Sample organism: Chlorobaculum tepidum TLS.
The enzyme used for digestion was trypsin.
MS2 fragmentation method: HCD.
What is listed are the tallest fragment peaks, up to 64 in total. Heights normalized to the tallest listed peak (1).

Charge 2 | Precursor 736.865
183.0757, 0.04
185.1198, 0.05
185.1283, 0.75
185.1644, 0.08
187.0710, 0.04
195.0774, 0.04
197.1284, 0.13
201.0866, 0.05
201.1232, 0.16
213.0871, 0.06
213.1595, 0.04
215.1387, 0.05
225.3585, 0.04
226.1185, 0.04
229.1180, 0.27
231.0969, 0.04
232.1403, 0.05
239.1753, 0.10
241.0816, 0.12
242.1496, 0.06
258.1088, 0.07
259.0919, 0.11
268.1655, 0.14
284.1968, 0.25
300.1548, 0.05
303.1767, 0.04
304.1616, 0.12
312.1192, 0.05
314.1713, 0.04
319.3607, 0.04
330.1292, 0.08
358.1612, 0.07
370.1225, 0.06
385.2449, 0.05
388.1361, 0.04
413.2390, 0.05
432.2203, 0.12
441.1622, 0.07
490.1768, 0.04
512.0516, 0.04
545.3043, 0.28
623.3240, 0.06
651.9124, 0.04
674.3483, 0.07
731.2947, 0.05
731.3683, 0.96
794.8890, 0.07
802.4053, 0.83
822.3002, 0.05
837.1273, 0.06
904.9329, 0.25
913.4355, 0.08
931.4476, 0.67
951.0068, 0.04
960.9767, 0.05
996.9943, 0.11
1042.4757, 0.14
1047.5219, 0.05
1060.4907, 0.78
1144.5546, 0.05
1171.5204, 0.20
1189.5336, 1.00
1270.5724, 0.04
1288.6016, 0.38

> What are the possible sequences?
1) ALVEEEAGELQER | very high, 99%

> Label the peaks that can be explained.
183.0757  EA-H2O internal
185.1283  b2
185.1644  LV-CO internal
187.0710  GE internal
201.0866  EA internal
201.1232  VE-CO internal
213.1595  LV internal
229.1180  VE internal
231.0969  EE-CO internal
241.0816  EE-H2O internal
242.1496  LQ internal
258.1088  QE internal
259.0919  EE internal
284.1968  b3
300.1548  GEL internal
304.1616  y2
312.1192  EEA-H2O internal
330.1292  EEA internal
358.1612  VEE internal
370.1225  EEE-H2O internal
385.2449  a4
388.1361  EEE internal
413.2390  b4
432.2203  y3
545.3043  y4
674.3483  y5
731.3683  y6
802.4053  y7
913.4355  y8-H2O
931.4476  y8
1042.4757  y9-H2O
1060.4907  y9
1171.5204  y10-H2O
1189.5336  y10
1288.6016  y11

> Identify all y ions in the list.
y2, y3, y4, y5, y6, y7, y8, y9, y10 and y11.

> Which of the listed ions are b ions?
b2, b3 and b4.

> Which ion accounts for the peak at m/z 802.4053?
The ion at m/z 802.4053 is y7, corresponding to the last 7 residues (AGELQER), charge 1+.

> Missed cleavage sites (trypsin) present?
There are none.